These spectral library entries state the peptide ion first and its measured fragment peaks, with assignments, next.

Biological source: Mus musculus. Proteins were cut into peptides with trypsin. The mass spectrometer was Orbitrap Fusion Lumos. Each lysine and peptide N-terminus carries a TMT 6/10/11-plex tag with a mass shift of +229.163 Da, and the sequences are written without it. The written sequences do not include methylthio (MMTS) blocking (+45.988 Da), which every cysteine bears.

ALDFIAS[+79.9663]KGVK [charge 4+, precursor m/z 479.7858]
120.081 (16) [imm F];
178.324 (4);
185.081 (1);
203.091 (2);
230.170 (13) [cleaved tag];
273.212 (1) [a1];
286.671 (1);
301.207 (6) [b1];
313.244 (1);
313.713 (1);
317.123 (2);
331.139 (4);
343.899 (2);
376.276 (21) [y1];
386.296 (1) [a2];
414.291 (6) [b2];
421.719 (1);
422.212 (2);
427.286 (4);
430.725 (5);
431.317 (1);
439.730 (1);
445.315 (6) [y4(2+)];
450.307 (1);
455.281 (1);
457.333 (2) [y2-18];
470.329 (2);
475.344 (4) [y2];
484.309 (1);
484.818 (1);
488.831 (4);
491.826 (1);
493.322 (1);
493.823 (15);
498.323 (7);
506.339 (1);
512.303 (3);
514.843 (7);
515.344 (100) [y3-17];
519.809 (1) [y5-18(2+)];
524.350 (5);
528.315 (3);
528.814 (5) [y5(2+)];
529.318 (83) [b3];
532.365 (13) [y3];
555.345 (3);
564.333 (3) [y6(2+)];
571.886 (7) [y7-98(2+)];
583.376 (1);
626.418 (2);
639.378 (1) [precursor(3+)];
643.897 (2) [b8-98(2+)];
648.391 (8) [a4];
654.413 (1);
672.409 (2) [b9-98(2+)];
675.384 (3);
676.386 (62) [b4];
761.475 (2) [a5];
789.470 (6) [b5];
800.518 (2);
804.526 (1);
871.555 (3);
872.554 (5);
874.564 (5)
Confidence in the match: 0.99

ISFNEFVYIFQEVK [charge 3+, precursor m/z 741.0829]
102.055 (9) [imm E];
120.081 (71) [imm F];
136.075 (29) [imm Y];
175.119 (35);
178.326 (26);
197.128 (8);
201.123 (9);
211.144 (8);
212.103 (8);
215.139 (8);
230.113 (8) [internal-QE-28];
230.170 (51) [cleaved tag];
244.092 (12) [internal-NE];
248.181 (8);
249.160 (9);
258.108 (8) [internal-QE];
329.238 (11);
343.254 (8) [b1];
357.721 (8) [y4-18(2+)];
376.276 (100) [y1];
400.211 (10);
400.276 (20);
401.178 (8);
411.225 (11);
435.730 (16);
444.735 (13);
473.328 (21);
475.344 (40) [y2];
480.254 (9);
484.257 (14);
489.360 (20);
513.360 (11);
571.365 (8);
586.375 (8) [y3-18];
599.335 (10);
601.349 (8);
604.387 (34) [y3];
628.386 (8);
670.396 (22);
670.436 (8);
691.397 (10) [b4];
698.195 (8);
713.445 (15);
715.420 (8) [y4-17];
716.377 (9);
719.317 (23);
724.400 (17);
732.445 (23) [y4];
759.372 (14);
762.211 (8);
768.444 (9);
778.898 (9);
820.440 (68) [b5];
879.514 (32) [y5];
925.277 (18);
937.437 (13);
959.500 (16);
967.508 (58) [b6];
992.598 (9) [y6];
1010.459 (10);
1036.506 (9);
1066.577 (44) [b7];
1164.563 (13);
1229.641 (17) [b8]
Confidence in the match: 0.99

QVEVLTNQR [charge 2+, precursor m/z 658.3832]
110.071 (6);
158.092 (7) [y1-17];
173.150 (5);
175.119 (37) [y1];
176.160 (7);
178.323 (19);
230.170 (67) [cleaved tag];
243.109 (5) [internal-NQ];
247.197 (7);
268.141 (5);
269.125 (5);
286.151 (14) [y2-17];
303.178 (7) [y2];
330.234 (30) [a1];
358.229 (70) [b1];
366.141 (6);
376.276 (7);
383.168 (9);
400.194 (12) [y3-17];
417.221 (7) [y3];
429.303 (10) [a2];
430.250 (14);
441.269 (5) [internal-VEVL];
450.274 (5);
457.297 (23) [b2];
467.189 (6);
484.215 (6);
501.242 (7) [y4-17];
518.268 (12) [y4];
529.319 (14);
558.346 (7) [a3];
586.340 (66) [b3];
614.327 (5) [y5-17];
626.852 (6);
630.368 (11);
631.352 (16) [y5];
636.369 (26);
649.375 (18) [precursor-18(2+)];
649.868 (38) [precursor-17(2+)];
665.979 (4);
666.314 (5);
674.321 (4);
685.408 (80) [b4];
730.421 (38) [y6];
770.497 (4) [a5];
798.493 (56) [b5];
859.463 (43) [y7];
881.530 (10) [b6-18];
899.540 (24) [b6];
918.440 (6);
958.531 (80) [y8];
995.573 (5) [b7-18];
1013.583 (16) [b7];
1030.609 (5);
1068.580 (7);
1069.566 (7);
1086.590 (29);
1114.602 (5);
1140.602 (12);
1143.613 (9);
1157.627 (55);
1158.627 (100);
1160.637 (52);
1161.634 (63)
Confidence in the match: 0.99

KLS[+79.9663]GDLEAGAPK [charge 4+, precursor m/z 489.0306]
102.055 (3) [imm E];
149.045 (5);
167.055 (2);
175.119 (2);
178.323 (5);
230.170 (14) [cleaved tag];
236.666 (2);
237.168 (63) [y2(2+)];
280.220 (3);
294.218 (3) [b1(2+)];
336.763 (2);
350.760 (3) [b2(2+)];
366.750 (4);
375.273 (2);
376.276 (46) [y1];
385.270 (10) [b3-98(2+)];
400.985 (12);
413.781 (2) [b4-98(2+)];
418.995 (50);
422.294 (3);
470.794 (4);
471.295 (45) [b5-98(2+)];
472.326 (3);
473.328 (100) [y2];
479.779 (2);
480.300 (7);
513.839 (6);
519.782 (2);
520.283 (33) [b5(2+)];
527.836 (15) [b6-98(2+)];
536.842 (2);
544.366 (2) [y3];
562.828 (6);
576.325 (2);
576.825 (22) [b6(2+)];
578.361 (12);
583.352 (4);
587.366 (3);
587.428 (2) [b1];
591.857 (3);
592.358 (48) [b7-98(2+)];
601.362 (4);
601.388 (4) [y4];
613.879 (4);
618.872 (3);
627.349 (4);
627.877 (19) [b8-98(2+)];
632.341 (2) [b7-18(2+)];
636.881 (3);
640.845 (2);
641.346 (39) [b7(2+)];
642.390 (2);
647.382 (4);
655.886 (4);
656.387 (49) [b9-98(2+)];
665.393 (8);
672.424 (2) [y5];
676.865 (6) [b8(2+)];
677.909 (2);
691.906 (4) [b10-98(2+)];
696.371 (2) [b9-18(2+)];
705.376 (18) [b9(2+)];
941.581 (2) [b5-98];
1154.639 (1)
Confidence in the match: 0.99

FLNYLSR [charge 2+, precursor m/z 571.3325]
102.055 (16);
109.065 (8);
110.071 (30);
112.087 (6) [imm R-17];
113.060 (7);
115.075 (6);
120.081 (18) [imm F];
123.080 (18);
125.060 (6);
136.076 (20) [imm Y];
139.075 (7);
153.091 (6);
175.119 (29) [y1];
178.324 (71);
199.071 (7);
213.087 (7);
227.066 (7);
228.135 (7);
230.170 (100) [cleaved tag];
241.082 (15);
248.181 (7);
259.092 (10);
291.223 (6);
301.244 (10);
315.260 (10);
329.239 (12);
343.114 (7);
343.254 (14);
349.246 (6) [a1];
371.110 (7);
376.276 (29);
377.239 (11) [b1];
400.275 (6);
402.238 (9);
442.323 (12);
443.282 (16);
458.282 (27);
458.301 (9);
482.143 (6);
490.321 (11) [b2];
500.295 (13);
502.291 (7);
513.260 (11);
521.764 (12);
543.319 (8);
543.347 (14);
554.314 (6);
557.366 (7);
562.327 (15) [precursor-18(2+)];
597.656 (9);
597.991 (9);
604.367 (37) [b3];
652.341 (6) [y5];
739.434 (14) [a4];
765.425 (11) [y6];
767.430 (37) [b4];
880.514 (16) [b5];
912.497 (17);
939.547 (6) [a6];
967.544 (8) [b6];
983.532 (18);
984.533 (32);
986.541 (29);
987.535 (33)
Confidence in the match: 0.98

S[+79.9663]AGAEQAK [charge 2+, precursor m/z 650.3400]
173.149 (4);
175.156 (2);
176.159 (5);
178.327 (1);
230.170 (15) [cleaved tag];
248.181 (3);
299.192 (5);
317.202 (2);
370.229 (3) [b2-98];
376.276 (7) [y1];
397.169 (5) [b1];
447.313 (5) [y2];
525.228 (2) [b3];
566.222 (2);
575.372 (5) [y3];
587.352 (2);
592.345 (8);
596.266 (1) [b4];
601.351 (100) [precursor-98(2+)];
610.356 (68);
627.330 (2) [b5-98];
641.335 (6) [precursor-18(2+)];
641.828 (2) [precursor-17(2+)];
686.405 (1) [y4-18];
704.414 (3) [y4];
725.308 (2) [b5];
755.390 (2) [b6-98];
775.452 (2) [y5];
826.426 (2) [b7-98];
832.473 (6) [y6];
844.437 (1);
853.365 (1) [b6];
903.509 (7) [y7];
924.401 (1) [b7];
972.531 (8);
1014.541 (3);
1016.552 (1);
1026.543 (7);
1029.553 (4);
1043.568 (7);
1044.568 (9);
1047.574 (4);
1061.580 (2);
1062.581 (2);
1064.590 (1);
1065.585 (1);
1170.448 (1)
Confidence in the match: 0.99